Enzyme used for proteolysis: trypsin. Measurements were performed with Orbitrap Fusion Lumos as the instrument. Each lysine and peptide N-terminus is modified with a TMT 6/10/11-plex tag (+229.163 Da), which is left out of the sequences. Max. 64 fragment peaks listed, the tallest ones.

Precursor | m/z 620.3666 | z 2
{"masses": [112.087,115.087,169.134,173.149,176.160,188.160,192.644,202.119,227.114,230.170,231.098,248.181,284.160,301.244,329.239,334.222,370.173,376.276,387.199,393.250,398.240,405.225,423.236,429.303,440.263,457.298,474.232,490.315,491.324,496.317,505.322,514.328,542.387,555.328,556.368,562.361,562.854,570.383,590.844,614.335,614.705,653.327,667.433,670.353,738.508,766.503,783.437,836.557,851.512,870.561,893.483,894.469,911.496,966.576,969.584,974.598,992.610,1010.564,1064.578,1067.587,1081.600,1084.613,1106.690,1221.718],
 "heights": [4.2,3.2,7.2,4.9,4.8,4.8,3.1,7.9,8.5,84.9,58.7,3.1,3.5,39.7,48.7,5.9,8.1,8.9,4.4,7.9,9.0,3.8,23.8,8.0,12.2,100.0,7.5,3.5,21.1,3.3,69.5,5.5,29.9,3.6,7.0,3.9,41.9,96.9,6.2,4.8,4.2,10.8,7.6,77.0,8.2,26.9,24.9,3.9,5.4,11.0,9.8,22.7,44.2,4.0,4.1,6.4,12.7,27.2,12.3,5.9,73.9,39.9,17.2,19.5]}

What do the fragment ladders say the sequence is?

The neutral mass of the precursor (m/z 620.3666, 2+) is 1238.719 Da.

The y series goes from the C-terminus, and its starting value is water plus a proton (19.018):
y2 231.098: +212.080 = perhaps D + P (order unknown)
y3 387.199: +156.101 = R
y4 474.232: +87.033 = S
y6 670.353: +196.121 = perhaps P + V (order unknown)
y7 783.437: +113.084 = L/I
y8 911.496: +128.059 = Q
MH+ - last y ion: 328.23 = V with the terminal +229.16

b series, reading in from the N-terminus, initial value a proton (1.007):
b1 329.239: +328.232 = V with the terminal +229.16
b2 457.298: +128.059 = Q
b3 570.383: +113.085 = L/I
b4 667.433: +97.050 = P
b5 766.503: +99.070 = V
b? 1106.690: +340.187 = a stretch of undetermined residues
From the last b ion up to MH+ less water: 115.03 = D

The complement of y 231.098 lies 97.05 from b 1106.690: P

The match is VQIPVSRPD (calculated mass 1238.719 Da). The steps do not tell L from I, so the letters chosen there are not shown by the ladders.

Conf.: confident, 99%
Fragment matches:
  231.098 y2
  387.199 y3
  474.232 y4
  670.353 y6
  783.437 y7
  911.496 y8
  329.239 b1
  457.298 b2
  570.383 b3
  667.433 b4
  766.503 b5
  505.322 b7^2
  1106.690 b8
  370.173 y3-17
  653.327 y6-17
  893.483 y8-18
  894.469 y8-17
  992.610 b7-17
  496.317 b7-18^2
  301.244 a1
  429.303 a2
  542.387 a3
  738.508 a5
  284.160 PVS internal
  440.263 PVSR internal
  112.087 imm. R-17
  230.170 whole tag